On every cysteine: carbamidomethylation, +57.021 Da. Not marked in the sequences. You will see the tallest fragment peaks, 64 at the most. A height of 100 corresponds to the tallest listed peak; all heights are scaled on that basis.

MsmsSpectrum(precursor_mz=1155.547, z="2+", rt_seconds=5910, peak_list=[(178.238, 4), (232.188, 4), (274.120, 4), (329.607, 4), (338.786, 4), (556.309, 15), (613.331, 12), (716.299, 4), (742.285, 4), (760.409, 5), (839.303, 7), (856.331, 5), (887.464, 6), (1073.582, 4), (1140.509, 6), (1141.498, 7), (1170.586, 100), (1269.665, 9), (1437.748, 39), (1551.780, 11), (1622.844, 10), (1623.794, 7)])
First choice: GNAGDCLANPAVPWGQGVEIER
Probability: 0.90
Modifications: only the fixed ones
Molecular formula: C98H152N30O33S
Calculated mass: 2309.0859 Da
Bond coverage: 6 of 21
Protein: Glutamate receptor 2 (GRIA2, P42262)
Order not fixed by the main ion series: G1-L7, P10-A11, P13-W14, G15-R22
Identified fragments: 274.120 -> internal CL, 742.285 -> b8-NH3, 856.331 -> b9-NH3, 887.464 -> y8, 1140.509 -> b12, 1170.586 -> y10, 1269.665 -> y11, 1437.748 -> y13, 1551.780 -> y14, 1622.844 -> y15

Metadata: The biological source of the sample is Homo sapiens. Recorded for this sample: material: retinal pigment epithelium, organelle-enriched fraction; clinical group: early AMD (Minnesota Grading System stage 2). Proteolysis was carried out with trypsin. Instrument | Orbitrap Fusion Lumos.